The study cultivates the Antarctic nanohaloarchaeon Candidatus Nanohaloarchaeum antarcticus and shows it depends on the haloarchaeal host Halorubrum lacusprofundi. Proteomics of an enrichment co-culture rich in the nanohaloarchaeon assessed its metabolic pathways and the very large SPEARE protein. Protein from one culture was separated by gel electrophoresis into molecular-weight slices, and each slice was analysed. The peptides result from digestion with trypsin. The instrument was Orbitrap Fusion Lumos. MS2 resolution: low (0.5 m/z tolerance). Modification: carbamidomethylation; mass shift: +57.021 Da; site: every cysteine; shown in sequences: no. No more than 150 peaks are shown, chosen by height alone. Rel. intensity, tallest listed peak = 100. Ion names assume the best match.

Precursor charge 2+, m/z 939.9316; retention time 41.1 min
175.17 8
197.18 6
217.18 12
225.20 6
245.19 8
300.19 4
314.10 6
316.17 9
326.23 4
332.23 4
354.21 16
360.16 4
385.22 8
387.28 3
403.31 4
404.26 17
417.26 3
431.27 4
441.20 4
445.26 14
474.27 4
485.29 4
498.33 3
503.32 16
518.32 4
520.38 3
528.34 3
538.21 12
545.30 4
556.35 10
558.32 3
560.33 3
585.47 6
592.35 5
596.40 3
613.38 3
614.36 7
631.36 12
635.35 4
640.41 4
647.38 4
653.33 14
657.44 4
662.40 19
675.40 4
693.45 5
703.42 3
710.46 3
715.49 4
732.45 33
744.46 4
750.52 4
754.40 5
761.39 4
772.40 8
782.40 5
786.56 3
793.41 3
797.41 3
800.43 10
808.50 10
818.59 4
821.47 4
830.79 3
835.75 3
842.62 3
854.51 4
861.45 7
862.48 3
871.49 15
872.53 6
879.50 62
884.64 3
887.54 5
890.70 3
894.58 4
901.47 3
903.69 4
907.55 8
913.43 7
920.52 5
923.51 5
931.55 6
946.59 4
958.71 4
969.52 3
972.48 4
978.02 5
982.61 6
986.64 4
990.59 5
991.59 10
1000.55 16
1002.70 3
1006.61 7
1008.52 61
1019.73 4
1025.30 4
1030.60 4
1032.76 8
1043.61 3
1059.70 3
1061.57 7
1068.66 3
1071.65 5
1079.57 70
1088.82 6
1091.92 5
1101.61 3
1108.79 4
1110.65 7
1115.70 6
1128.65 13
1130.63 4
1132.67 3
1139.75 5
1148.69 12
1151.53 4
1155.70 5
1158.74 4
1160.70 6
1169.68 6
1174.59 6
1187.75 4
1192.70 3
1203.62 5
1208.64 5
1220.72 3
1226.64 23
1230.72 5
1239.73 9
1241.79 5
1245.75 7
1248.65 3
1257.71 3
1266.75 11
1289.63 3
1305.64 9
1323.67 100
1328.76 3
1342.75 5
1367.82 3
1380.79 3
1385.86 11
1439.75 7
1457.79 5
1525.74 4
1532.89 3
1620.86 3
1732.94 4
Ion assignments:
1323.67,y11
1079.57,y9
879.50,y7
1008.52,y8
732.45,y6
1226.64,y10
662.40,y11++
404.26,y3
1000.55,b9
354.21,b3
503.32,y4
871.49,b8
653.33,b6
538.21,b5-H2O
631.36,y5
991.59,y8-NH3
800.43,b7
556.35,b5
1305.64,y11-H2O
772.40,a7
175.17,y1
1061.57,y9-H2O
861.45,y7-H2O
197.18,a2
225.20,b2
872.53,b8 iso1
1208.64,y10-H2O
782.40,b7-H2O
1457.79,b13-H2O
990.59,y8-H2O
485.29,y4-H2O
1525.74,y13
441.20,b4
635.35,b6-H2O
854.51,b8-NH3
326.23,a3
613.38,y5-H2O
1248.65,b11
528.34,a5
Suggested sequence: (pyro)-QLESDPFAEFTQVNDR 0.99
Elemental formula: C82H119N21O30
Calculated mass: 1877.8432 Da
Error: +2.9 ppm
Share of listed intensity explained: 53%
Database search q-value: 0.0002